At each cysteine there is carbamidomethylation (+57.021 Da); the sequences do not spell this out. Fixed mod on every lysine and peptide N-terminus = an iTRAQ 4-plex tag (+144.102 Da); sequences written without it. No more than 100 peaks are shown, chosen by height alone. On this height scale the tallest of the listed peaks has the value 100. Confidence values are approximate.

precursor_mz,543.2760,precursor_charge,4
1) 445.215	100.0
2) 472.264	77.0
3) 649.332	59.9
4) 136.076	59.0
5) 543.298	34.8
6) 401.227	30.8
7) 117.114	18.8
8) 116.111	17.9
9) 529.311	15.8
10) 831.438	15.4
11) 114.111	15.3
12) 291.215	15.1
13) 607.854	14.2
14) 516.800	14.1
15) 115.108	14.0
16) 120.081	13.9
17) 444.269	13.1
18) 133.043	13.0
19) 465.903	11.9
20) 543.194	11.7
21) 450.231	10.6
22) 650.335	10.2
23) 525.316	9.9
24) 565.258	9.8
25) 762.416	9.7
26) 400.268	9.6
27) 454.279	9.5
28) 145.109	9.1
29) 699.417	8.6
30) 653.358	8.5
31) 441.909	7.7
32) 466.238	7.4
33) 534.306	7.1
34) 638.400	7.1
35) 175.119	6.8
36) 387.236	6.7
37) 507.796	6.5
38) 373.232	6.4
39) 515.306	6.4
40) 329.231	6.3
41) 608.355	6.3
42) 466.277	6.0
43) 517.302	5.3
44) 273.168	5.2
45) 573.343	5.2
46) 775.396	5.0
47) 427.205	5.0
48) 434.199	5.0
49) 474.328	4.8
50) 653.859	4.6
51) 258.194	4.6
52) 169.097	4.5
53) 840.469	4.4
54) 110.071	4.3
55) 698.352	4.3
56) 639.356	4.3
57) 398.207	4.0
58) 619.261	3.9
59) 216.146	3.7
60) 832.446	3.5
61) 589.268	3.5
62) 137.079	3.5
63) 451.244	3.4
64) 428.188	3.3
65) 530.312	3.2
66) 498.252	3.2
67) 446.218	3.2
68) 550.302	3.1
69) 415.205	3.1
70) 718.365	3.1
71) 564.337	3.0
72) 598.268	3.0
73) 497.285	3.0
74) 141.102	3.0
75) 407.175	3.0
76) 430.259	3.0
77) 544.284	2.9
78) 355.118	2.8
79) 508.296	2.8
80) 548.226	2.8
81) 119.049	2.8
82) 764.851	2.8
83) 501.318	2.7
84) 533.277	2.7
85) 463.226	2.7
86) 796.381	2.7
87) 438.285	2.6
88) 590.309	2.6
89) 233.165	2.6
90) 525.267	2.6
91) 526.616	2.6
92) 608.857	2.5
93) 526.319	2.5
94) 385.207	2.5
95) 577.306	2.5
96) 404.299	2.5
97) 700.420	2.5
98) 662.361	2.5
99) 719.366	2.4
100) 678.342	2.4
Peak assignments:
114.111: tag reporter
115.108: tag reporter
116.111: tag reporter
117.114: tag reporter
136.076: imm Y
137.079: imm Y isotope
145.109: tag ion
175.119: y1
216.146: b1
329.231: b2
400.268: b3
450.231: y4
501.318: a4
529.311: b4
530.312: b4 isotope
548.226: y5-NH3
565.258: y5
589.268: y11-H2O²⁺
598.268: y11²⁺
678.342: y6
699.417: b6
700.420: b6 isotope
764.851: y14²⁺
775.396: y7
Call: AIAELGIYPAVDPLDSTSR + a calcium ion in place of two protons (+37.947 Da) (site open) (75%)
Measured neutral mass: 2169.075 Da

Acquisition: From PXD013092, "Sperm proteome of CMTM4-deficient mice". The material is from Mus musculus. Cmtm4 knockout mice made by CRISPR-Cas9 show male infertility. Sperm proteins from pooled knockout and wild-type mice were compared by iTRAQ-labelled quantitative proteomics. Sample conditions: material: sperm; itraq mix: Cmtm4 knockout and wild type. The proteins had been digested by trypsin. Spectrometer: Q Exactive.